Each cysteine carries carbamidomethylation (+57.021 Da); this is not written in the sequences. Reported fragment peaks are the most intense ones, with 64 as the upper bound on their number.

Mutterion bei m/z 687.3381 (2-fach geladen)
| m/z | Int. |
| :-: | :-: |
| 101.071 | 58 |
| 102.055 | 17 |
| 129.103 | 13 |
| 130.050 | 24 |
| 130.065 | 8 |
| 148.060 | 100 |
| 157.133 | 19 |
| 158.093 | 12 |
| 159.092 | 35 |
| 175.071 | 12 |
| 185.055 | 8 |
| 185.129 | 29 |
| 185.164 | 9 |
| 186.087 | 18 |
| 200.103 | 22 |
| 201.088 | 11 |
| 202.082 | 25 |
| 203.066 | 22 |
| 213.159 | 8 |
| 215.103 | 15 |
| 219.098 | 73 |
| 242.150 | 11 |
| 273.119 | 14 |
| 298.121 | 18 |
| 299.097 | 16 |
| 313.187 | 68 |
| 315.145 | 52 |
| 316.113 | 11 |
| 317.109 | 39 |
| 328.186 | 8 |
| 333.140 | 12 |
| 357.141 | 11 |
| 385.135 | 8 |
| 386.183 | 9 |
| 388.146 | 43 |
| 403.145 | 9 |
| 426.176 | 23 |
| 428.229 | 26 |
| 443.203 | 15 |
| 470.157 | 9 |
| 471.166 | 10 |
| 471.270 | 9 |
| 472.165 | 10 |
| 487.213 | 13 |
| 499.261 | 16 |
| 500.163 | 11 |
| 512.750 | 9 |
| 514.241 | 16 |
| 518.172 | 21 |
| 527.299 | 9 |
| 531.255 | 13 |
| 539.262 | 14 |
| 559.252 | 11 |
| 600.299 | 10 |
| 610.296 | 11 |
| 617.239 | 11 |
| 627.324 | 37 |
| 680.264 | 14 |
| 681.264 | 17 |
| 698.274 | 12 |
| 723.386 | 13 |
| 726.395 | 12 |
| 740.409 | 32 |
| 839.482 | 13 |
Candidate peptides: {"IAQWQLVDSNAE": "99%"}
Elemental formula: C60H92N16O21 | Precursor mass error: -0.5 ppm | Bond coverage: 9 of 11 | Species: Caulobacter vibrioides | Neutral mass: 1372.662 Da | Specificity: one end was not made by the enzyme | Order not fixed by the main ion series: I1-A2, D8-S9
Identified fragments: Q immonium 101.071, E immonium 102.055, y1-H2O 130.050, y1 148.060, a2 157.133, internal-NA-CO 158.093, W immonium 159.092, internal-DS-CO 175.071, internal-DS-H2O 185.055, b2 185.129, internal-LV-CO 185.164, internal-NA 186.087, internal-AQ 200.103, y2-H2O 201.088, internal-SN 202.082, internal-DS 203.066, internal-LV 213.159, internal-VD 215.103, y2 219.098, internal-QL 242.150, internal-SNA 273.119, internal-DSN-H2O 299.097, b3 313.187, internal-QW 315.145, y3-NH3 316.113, internal-DSN 317.109, internal-LVD 328.186, y3 333.140, internal-AQW 386.183, internal-DSNA 388.146, y4-NH3 403.145, internal-WQL 428.229, internal-QWQ 443.203, a4 471.270, b4 499.261, internal-AQWQ 514.241, y5-NH3 518.172, internal-WQLV 527.299, b5-NH3 610.296, y6-NH3 617.239, b5 627.324, b6-NH3 723.386, b6 740.409, b7 839.482

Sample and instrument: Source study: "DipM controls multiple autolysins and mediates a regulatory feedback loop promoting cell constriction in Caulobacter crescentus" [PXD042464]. Source organism: Caulobacter vibrioides. Digestion enzyme: trypsin. Acquisition: HCD on Q Exactive Plus.